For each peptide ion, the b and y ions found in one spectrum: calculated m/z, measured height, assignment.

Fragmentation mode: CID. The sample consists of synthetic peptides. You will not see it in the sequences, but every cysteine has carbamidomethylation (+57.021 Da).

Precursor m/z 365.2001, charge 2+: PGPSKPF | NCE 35
x: 155.081; I: 440; annotation: b2,
x: 166.086; I: 50; annotation: y1,
x: 252.134; I: 20; annotation: b3,
x: 263.139; I: 330; annotation: y2,
x: 282.661; I: 110; annotation: b6++,
x: 288.163; I: 670; annotation: y5++,
x: 316.674; I: 40; annotation: y6++,
x: 339.166; I: 50; annotation: b4,
x: 391.234; I: 40; annotation: y3,
x: 467.261; I: 180; annotation: b5,
x: 478.266; I: 50; annotation: y4,
x: 564.314; I: 20; annotation: b6,
x: 575.319; I: 1000; annotation: y5,
x: 632.340; I: 550; annotation: y6

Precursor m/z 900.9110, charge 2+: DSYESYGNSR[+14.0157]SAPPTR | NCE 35
x: 470.272; I: 140; annotation: y4,
x: 541.309; I: 40; annotation: y5,
x: 610.313; I: 30; annotation: y11++,
x: 628.341; I: 80; annotation: y6,
x: 653.829; I: 170; annotation: y12++,
x: 799.882; I: 20; annotation: y14++,
x: 843.398; I: 1000; annotation: y15++,
x: 1173.481; I: 20; annotation: b10,
x: 1260.513; I: 20; annotation: b11,
x: 1331.550; I: 100; annotation: b12,
x: 1626.703; I: 30; annotation: b15

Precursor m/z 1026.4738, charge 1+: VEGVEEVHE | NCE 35
x: 384.188; I: 80; annotation: y3,
x: 385.208; I: 20; annotation: b4,
x: 513.230; I: 70; annotation: y4,
x: 514.251; I: 60; annotation: b5,
x: 642.273; I: 90; annotation: y5,
x: 643.293; I: 210; annotation: b6,
x: 741.341; I: 20; annotation: y6,
x: 742.362; I: 280; annotation: b7,
x: 798.363; I: 470; annotation: y7,
x: 879.421; I: 1000; annotation: b8,
x: 927.405; I: 30; annotation: y8

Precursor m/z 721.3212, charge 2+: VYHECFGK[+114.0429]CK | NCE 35
x: 307.143; I: 40; annotation: y2,
x: 400.198; I: 120; annotation: b3,
x: 529.241; I: 50; annotation: b4,
x: 549.281; I: 30; annotation: y3,
x: 590.255; I: 1000; annotation: y8++,
x: 606.303; I: 100; annotation: y4,
x: 648.268; I: 40; annotation: b9++,
x: 671.787; I: 140; annotation: y9++,
x: 689.271; I: 100; annotation: b5,
x: 753.371; I: 70; annotation: y5,
x: 836.340; I: 50; annotation: b6,
x: 893.361; I: 30; annotation: b7,
x: 913.402; I: 180; annotation: y6,
x: 1042.444; I: 200; annotation: y7,
x: 1135.499; I: 50; annotation: b8,
x: 1179.503; I: 60; annotation: y8,
x: 1295.530; I: 10; annotation: b9

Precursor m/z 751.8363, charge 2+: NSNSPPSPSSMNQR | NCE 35
x: 303.178; I: 20; annotation: y2,
x: 316.125; I: 30; annotation: b3,
x: 403.157; I: 190; annotation: b4,
x: 410.193; I: 10; annotation: y7++,
x: 417.220; I: 50; annotation: y3,
x: 500.210; I: 40; annotation: b5,
x: 502.235; I: 20; annotation: y9++,
x: 548.261; I: 40; annotation: y4,
x: 550.761; I: 1000; annotation: y10++,
x: 594.277; I: 90; annotation: y11++,
x: 597.263; I: 30; annotation: b6,
x: 635.293; I: 80; annotation: y5,
x: 651.299; I: 70; annotation: y12++,
x: 684.295; I: 180; annotation: b7,
x: 694.815; I: 170; annotation: y13++,
x: 722.325; I: 30; annotation: y6,
x: 819.378; I: 450; annotation: y7,
x: 868.380; I: 20; annotation: b9,
x: 906.410; I: 40; annotation: y8,
x: 955.412; I: 30; annotation: b10,
x: 1003.463; I: 120; annotation: y9,
x: 1086.452; I: 40; annotation: b11,
x: 1100.515; I: 610; annotation: y10,
x: 1187.547; I: 90; annotation: y11,
x: 1200.495; I: 20; annotation: b12,
x: 1301.590; I: 10; annotation: y12,
x: 1328.554; I: 30; annotation: b13

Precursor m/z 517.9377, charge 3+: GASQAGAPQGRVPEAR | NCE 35
x: 216.098; I: 60; annotation: b3,
x: 246.156; I: 60; annotation: y2,
x: 344.156; I: 40; annotation: b4,
x: 392.725; I: 20; annotation: y7++,
x: 415.194; I: 220; annotation: b5,
x: 456.754; I: 20; annotation: y8++,
x: 472.251; I: 70; annotation: y4,
x: 491.247; I: 20; annotation: b11++,
x: 505.281; I: 420; annotation: y9++,
x: 540.799; I: 190; annotation: y10++,
x: 543.252; I: 50; annotation: b7,
x: 569.310; I: 1000; annotation: y11++,
x: 571.320; I: 20; annotation: y5,
x: 604.828; I: 900; annotation: y12++,
x: 640.305; I: 20; annotation: b8,
x: 653.829; I: 60; annotation: b14++,
x: 668.858; I: 350; annotation: y13++,
x: 712.374; I: 110; annotation: y14++

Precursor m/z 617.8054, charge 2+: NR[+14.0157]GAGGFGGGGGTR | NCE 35
x: 175.119; I: 30; annotation: y1,
x: 276.167; I: 40; annotation: y2,
x: 285.167; I: 150; annotation: b2,
x: 333.188; I: 20; annotation: y3,
x: 342.188; I: 40; annotation: b3,
x: 366.183; I: 10; annotation: b8++,
x: 390.210; I: 40; annotation: y4,
x: 394.694; I: 10; annotation: b9++,
x: 411.696; I: 40; annotation: y10++,
x: 413.226; I: 60; annotation: b4,
x: 423.204; I: 20; annotation: b10++,
x: 447.231; I: 40; annotation: y5,
x: 451.715; I: 30; annotation: b11++,
x: 470.247; I: 80; annotation: b5,
x: 475.726; I: 30; annotation: y12++,
x: 480.226; I: 70; annotation: b12++,
x: 504.252; I: 110; annotation: y6,
x: 527.268; I: 100; annotation: b6,
x: 530.750; I: 60; annotation: b13++,
x: 560.784; I: 90; annotation: y13++,
x: 561.274; I: 270; annotation: y7,
x: 674.337; I: 140; annotation: b7,
x: 708.342; I: 110; annotation: y8,
x: 731.358; I: 100; annotation: b8,
x: 765.364; I: 130; annotation: y9,
x: 788.380; I: 110; annotation: b9,
x: 822.385; I: 360; annotation: y10,
x: 845.401; I: 190; annotation: b10,
x: 893.422; I: 260; annotation: y11,
x: 902.423; I: 180; annotation: b11,
x: 950.444; I: 1000; annotation: y12,
x: 959.444; I: 130; annotation: b12,
x: 1060.492; I: 210; annotation: b13

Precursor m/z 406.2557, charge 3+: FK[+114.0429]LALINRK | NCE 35
x: 147.113; I: 40; annotation: y1,
x: 209.132; I: 50; annotation: y3++,
x: 265.674; I: 360; annotation: y4++,
x: 287.671; I: 50; annotation: b4++,
x: 303.214; I: 70; annotation: y2,
x: 322.216; I: 430; annotation: y5++,
x: 344.213; I: 50; annotation: b5++,
x: 357.735; I: 190; annotation: y6++,
x: 390.214; I: 170; annotation: b2,
x: 414.277; I: 590; annotation: y7++,
x: 417.257; I: 1000; annotation: y3,
x: 457.777; I: 30; annotation: b7++,
x: 503.298; I: 90; annotation: b3,
x: 530.341; I: 780; annotation: y4,
x: 535.346; I: 230; annotation: y8++,
x: 535.827; I: 320; annotation: b8++,
x: 574.335; I: 360; annotation: b4,
x: 643.425; I: 220; annotation: y5,
x: 687.419; I: 500; annotation: b5,
x: 714.462; I: 60; annotation: y6,
x: 800.503; I: 30; annotation: b6,
x: 827.546; I: 40; annotation: y7

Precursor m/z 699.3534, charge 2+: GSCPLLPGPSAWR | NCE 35
x: 305.091; I: 20; annotation: b3,
x: 361.198; I: 10; annotation: y2,
x: 498.785; I: 10; annotation: y9++,
x: 515.228; I: 40; annotation: b5,
x: 519.267; I: 10; annotation: y4,
x: 547.311; I: 50; annotation: y10++,
x: 616.320; I: 20; annotation: y5,
x: 627.327; I: 100; annotation: y11++,
x: 628.312; I: 440; annotation: b6,
x: 673.342; I: 20; annotation: y6,
x: 725.365; I: 10; annotation: b7,
x: 770.394; I: 1000; annotation: y7,
x: 879.439; I: 10; annotation: b9,
x: 883.478; I: 80; annotation: y8,
x: 1037.508; I: 10; annotation: b11,
x: 1093.615; I: 140; annotation: y10,
x: 1223.588; I: 20; annotation: b12

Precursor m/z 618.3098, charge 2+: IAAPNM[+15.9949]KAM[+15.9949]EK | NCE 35
x: 185.128; I: 20; annotation: b2,
x: 256.166; I: 30; annotation: b3,
x: 423.191; I: 20; annotation: y3,
x: 442.204; I: 20; annotation: y7++,
x: 490.731; I: 1000; annotation: y8++,
x: 494.228; I: 150; annotation: y4,
x: 526.249; I: 720; annotation: y9++,
x: 561.768; I: 110; annotation: y10++,
x: 742.392; I: 20; annotation: b7,
x: 813.429; I: 10; annotation: b8,
x: 883.401; I: 20; annotation: y7,
x: 980.454; I: 130; annotation: y8,
x: 1051.491; I: 40; annotation: y9,
x: 1089.507; I: 10; annotation: b10

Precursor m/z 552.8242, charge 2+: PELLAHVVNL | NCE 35
x: 227.103; I: 100; annotation: b2,
x: 246.145; I: 200; annotation: y2,
x: 326.692; I: 30; annotation: y6++,
x: 340.187; I: 110; annotation: b3,
x: 345.213; I: 110; annotation: y3,
x: 380.721; I: 130; annotation: b7++,
x: 383.235; I: 20; annotation: y7++,
x: 430.255; I: 130; annotation: b8++,
x: 439.777; I: 240; annotation: y8++,
x: 444.282; I: 70; annotation: y4,
x: 453.271; I: 80; annotation: b4,
x: 487.277; I: 1000; annotation: b9++,
x: 504.298; I: 30; annotation: y9++,
x: 524.308; I: 570; annotation: b5,
x: 581.341; I: 80; annotation: y5,
x: 652.378; I: 90; annotation: y6,
x: 661.367; I: 110; annotation: b6,
x: 760.435; I: 300; annotation: b7,
x: 765.462; I: 70; annotation: y7,
x: 859.504; I: 480; annotation: b8,
x: 878.546; I: 140; annotation: y8,
x: 973.547; I: 110; annotation: b9